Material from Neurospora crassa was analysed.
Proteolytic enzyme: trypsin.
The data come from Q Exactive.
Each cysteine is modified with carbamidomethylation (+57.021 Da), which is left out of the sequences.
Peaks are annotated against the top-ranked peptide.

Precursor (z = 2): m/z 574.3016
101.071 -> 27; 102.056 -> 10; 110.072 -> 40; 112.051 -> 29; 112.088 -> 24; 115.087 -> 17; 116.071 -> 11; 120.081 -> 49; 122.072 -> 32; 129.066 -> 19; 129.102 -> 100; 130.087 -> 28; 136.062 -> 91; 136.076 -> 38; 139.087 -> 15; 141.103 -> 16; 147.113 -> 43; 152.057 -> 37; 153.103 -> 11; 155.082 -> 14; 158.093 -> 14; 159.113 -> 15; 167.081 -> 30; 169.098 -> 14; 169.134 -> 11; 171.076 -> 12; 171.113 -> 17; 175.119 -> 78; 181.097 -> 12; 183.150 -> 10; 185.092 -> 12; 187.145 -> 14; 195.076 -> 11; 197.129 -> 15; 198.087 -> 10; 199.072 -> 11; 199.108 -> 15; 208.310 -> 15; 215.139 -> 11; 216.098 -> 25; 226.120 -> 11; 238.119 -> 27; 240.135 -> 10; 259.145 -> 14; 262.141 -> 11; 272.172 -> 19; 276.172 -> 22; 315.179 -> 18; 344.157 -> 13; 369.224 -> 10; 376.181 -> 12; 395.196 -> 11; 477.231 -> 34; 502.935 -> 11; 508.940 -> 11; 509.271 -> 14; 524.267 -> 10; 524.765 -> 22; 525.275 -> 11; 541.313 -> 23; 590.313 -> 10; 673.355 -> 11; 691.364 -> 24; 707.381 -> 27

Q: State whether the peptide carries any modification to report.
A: No, none to report.

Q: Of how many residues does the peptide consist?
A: Number of residues: 10.

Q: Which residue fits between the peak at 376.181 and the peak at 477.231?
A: That is a gap of 101.050, so it matches threonine (T) (residue mass 101.048).

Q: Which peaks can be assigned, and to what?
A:
* 147.113 = y1+
* 262.141 = y2+
* 376.181 = y3+
* 477.231 = y4+
* 590.313 = y5+
* 691.364 = y6+
* 216.098 = b2+
* 344.157 = b3+
* 129.102 = y1-H2O+
* 130.087 = y1-NH3+
* 673.355 = y6-H2O+
* 198.087 = b2-H2O+
* 199.072 = b2-NH3+
* 101.071 = Q immonium

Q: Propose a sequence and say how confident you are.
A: TNQITITNDK
Estimated probability: 0.99

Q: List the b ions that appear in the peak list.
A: b2 and b3.

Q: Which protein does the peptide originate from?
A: Heat shock 70 kDa protein (hsps-1, Q01233), residues 497 to 506.